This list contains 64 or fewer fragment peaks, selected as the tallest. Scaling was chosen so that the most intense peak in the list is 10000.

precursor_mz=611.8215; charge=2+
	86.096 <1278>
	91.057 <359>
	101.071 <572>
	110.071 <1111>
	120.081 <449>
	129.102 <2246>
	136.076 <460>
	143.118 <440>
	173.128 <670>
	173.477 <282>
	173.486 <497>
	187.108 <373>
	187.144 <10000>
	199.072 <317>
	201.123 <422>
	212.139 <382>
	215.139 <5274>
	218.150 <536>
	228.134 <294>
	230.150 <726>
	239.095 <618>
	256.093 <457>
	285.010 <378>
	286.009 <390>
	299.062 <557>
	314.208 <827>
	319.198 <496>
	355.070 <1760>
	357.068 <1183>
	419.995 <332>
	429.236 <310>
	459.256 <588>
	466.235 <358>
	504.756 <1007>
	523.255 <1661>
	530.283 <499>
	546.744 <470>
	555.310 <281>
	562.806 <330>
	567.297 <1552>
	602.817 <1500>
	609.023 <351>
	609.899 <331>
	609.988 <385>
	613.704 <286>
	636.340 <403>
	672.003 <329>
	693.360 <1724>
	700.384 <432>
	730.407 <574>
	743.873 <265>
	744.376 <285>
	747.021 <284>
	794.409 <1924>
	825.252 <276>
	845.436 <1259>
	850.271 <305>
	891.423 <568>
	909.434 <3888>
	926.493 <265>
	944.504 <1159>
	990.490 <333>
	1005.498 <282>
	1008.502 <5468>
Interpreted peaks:
| m/z | ion |
|---|---|
| 86.096 | Imm-L/I |
| 187.144 | a2 |
| 201.123 | y2-NH3 |
| 212.139 | int(TK-H2O) |
| 215.139 | b2 |
| 218.150 | y2 |
| 228.134 | int(GIG) |
| 230.150 | int(TK) |
| 314.208 | b3 |
| 319.198 | y3 |
| 429.236 | b4 |
| 459.256 | y5-CH4SO |
| 466.235 | y4 |
| 504.756 | y10²⁺ |
| 523.255 | y5 |
| 530.283 | b5 |
| 567.297 | b11²⁺ |
| 602.817 | precursor-H2O²⁺ |
| 636.340 | y6 |
| 693.360 | y7 |
| 700.384 | b7 |
| 730.407 | y8-CH4SO |
| 794.409 | y8 |
| 845.436 | y9-CH4SO |
| 891.423 | y9-H2O |
| 909.434 | y9 |
| 944.504 | y10-CH4SO |
| 990.490 | y10-H2O |
| 1005.498 | b10 |
| 1008.502 | y10 |
Proposed sequence: TLVDTGIGM[+15.9949]TKA, probability 0.60; TIVDTGIGM[+15.9949]TKA, probability 0.40

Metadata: The sample material stems from Homo sapiens. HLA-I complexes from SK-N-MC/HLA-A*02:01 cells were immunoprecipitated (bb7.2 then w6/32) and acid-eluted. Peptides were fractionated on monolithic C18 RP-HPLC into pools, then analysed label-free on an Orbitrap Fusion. The sample: run type: fraction series; strain: SK-N-MC expressing HLA-A*02:01; material: cells; health: Ewing sarcoma; treatment: interferon gamma; dose: 100 IU/mL; time: 24 h; extract: HLA class I peptides (bb7.2 immunoprecipitation); fraction: 7. These are peptides measured without any protease digest. Mass spectrometer: Orbitrap Fusion. Fragmentation method: HCD.